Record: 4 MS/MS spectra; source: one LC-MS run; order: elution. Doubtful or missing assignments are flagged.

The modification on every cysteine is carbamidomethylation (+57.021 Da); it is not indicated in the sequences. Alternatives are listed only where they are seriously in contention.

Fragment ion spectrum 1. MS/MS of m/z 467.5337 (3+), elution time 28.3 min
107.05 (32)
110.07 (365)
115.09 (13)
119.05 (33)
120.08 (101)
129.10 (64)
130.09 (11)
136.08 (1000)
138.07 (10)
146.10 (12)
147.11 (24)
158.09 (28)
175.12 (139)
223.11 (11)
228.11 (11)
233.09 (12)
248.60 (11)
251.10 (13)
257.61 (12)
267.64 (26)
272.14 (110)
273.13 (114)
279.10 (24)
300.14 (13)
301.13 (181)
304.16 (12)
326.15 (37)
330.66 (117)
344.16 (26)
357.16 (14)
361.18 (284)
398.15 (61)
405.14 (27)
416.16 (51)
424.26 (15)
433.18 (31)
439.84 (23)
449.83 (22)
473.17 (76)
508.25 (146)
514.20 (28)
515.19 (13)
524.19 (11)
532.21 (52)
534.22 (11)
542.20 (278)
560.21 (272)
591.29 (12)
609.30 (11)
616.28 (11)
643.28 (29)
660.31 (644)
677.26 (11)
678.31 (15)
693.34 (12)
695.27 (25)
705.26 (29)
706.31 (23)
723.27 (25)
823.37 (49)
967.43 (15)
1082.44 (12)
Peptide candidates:
1. HYDGSYS(-18.01)TFGER (70%)
2. HYDGSYST(-18.01)FGER (20%)
These differ only in where the modification sits.
Annotated peaks for the leading candidate:
- y(1)+, 175.12
- y(2)+, 304.16
- y(3)+, 361.18
- y(4)+, 508.25
- y(5)+, 609.30
- y(6)+, 678.31
- b(2)+, 301.13
- b(3)+, 416.16
- b(4)+, 473.17
- b(5)+, 560.21
- b(6)+, 723.27
- y(1)-NH3+, 158.09
- y(3)-NH3+, 344.16
- y(5)-H2O+, 591.29
- y(6)-H2O+, 660.31
- y(6)-H2O++, 330.66
- y(7)-H2O+, 823.37
- y(9)-H2O+, 967.43
- b(3)-H2O+, 398.15
- b(5)-H2O+, 542.20
- b(6)-H2O+, 705.26
- a(2)+, 273.13
- a(5)+, 532.21
- a(6)+, 695.27
- int(SY-CO), 223.11
- int(YS(-18.01)), 233.09
- int(SY), 251.10
- int(YD), 279.10
- immonium H, 110.07
- immonium F, 120.08
- immonium Y, 136.08

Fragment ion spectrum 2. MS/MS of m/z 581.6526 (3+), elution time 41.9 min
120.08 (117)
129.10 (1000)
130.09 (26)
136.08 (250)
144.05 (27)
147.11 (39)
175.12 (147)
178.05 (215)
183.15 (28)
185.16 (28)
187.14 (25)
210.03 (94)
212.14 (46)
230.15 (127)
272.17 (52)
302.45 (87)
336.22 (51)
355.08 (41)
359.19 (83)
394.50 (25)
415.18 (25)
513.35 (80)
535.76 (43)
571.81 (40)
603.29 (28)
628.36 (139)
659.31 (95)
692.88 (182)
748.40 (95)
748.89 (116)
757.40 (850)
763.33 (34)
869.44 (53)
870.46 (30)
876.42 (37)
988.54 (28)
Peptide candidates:
1. TKEEINELN(+0.98)RVIQR (65%)
2. TKEEIN(+0.98)ELNRVIQR (10%)
3. TKEEINELNRVIQ(+0.98)R (10%)
These differ only in where the modification sits.
Annotated peaks for the leading candidate:
- y(1)+, 175.12
- y(5)++, 336.22
- y(9)++, 571.81
- y(10)++, 628.36
- y(11)++, 692.88
- y(12)++, 757.40
- b(2)+, 230.15
- b(3)+, 359.19
- y(12)-H2O++, 748.40
- y(12)-NH3++, 748.89
- b(2)-H2O+, 212.14

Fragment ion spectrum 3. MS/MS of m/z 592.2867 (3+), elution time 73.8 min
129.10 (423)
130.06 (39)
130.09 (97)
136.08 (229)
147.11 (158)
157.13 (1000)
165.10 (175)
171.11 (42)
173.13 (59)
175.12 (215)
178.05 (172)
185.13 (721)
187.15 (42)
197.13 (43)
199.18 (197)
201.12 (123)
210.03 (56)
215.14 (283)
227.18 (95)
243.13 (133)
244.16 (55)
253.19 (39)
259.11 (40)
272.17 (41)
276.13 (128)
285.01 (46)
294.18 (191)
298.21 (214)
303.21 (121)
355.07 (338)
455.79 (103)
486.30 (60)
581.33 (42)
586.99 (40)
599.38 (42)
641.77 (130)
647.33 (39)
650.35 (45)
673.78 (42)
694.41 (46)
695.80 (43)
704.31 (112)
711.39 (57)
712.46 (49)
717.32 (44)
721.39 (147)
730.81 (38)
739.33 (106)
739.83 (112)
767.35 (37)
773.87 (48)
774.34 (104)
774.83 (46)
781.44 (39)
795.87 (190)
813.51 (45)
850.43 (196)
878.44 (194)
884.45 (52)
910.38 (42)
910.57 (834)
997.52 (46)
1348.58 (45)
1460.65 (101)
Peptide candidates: no confident match

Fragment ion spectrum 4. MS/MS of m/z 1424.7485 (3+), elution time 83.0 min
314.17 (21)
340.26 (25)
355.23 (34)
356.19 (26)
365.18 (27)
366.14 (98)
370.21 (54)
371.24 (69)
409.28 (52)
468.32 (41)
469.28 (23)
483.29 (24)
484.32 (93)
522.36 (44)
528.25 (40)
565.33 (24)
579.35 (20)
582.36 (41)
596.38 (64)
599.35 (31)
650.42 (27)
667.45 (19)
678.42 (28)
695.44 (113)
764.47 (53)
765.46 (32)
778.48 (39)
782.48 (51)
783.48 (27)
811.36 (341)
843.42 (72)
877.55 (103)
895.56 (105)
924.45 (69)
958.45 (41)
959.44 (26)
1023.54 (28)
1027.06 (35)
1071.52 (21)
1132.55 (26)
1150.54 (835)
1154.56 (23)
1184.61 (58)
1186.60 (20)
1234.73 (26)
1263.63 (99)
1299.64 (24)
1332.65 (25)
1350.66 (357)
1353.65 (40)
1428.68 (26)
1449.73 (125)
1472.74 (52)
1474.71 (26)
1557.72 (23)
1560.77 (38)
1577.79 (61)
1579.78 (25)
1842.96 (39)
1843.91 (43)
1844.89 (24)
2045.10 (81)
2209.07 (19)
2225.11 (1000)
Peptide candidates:
1. LLLQQVSLPEVPGEYSM(+15.99)SVTGEGCVYLQTSLKYNILPK picked at isotope +2 (30%)
2. LLLQQVSLPEVP(+15.99)GEYSMSVTGEGCVYLQTSLKYNILPK picked at isotope +2 (20%)
3. LLLQQVSLPEVPGEYSMSVTGEGCVYLQTSLKYNILP(+15.99)K picked at isotope +2 (5%)
These differ only in where the modification sits.
Annotated peaks for the leading candidate:
- b(3)+, 340.26
- b(4)+, 468.32
- b(5)+, 596.38
- b(6)+, 695.44
- b(7)+, 782.48
- b(8)+, 895.56
- b(33)++, 1843.91
- b(5)-NH3+, 579.35
- b(6)-NH3+, 678.42
- b(7)-H2O+, 764.47
- b(7)-NH3+, 765.46
- b(8)-H2O+, 877.55
- a(6)+, 667.45

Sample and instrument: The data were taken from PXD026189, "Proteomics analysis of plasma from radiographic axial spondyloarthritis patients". The biological material was derived from Homo sapiens. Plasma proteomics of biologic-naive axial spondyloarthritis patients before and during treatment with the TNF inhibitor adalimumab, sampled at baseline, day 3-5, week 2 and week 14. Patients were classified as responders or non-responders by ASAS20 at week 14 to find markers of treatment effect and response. Sample details: material: depleted plasma; time: baseline; treatment: none (pre-treatment); clinical group: axial spondyloarthritis, non-responder. Digestion: trypsin. The instrument was Q Exactive HF.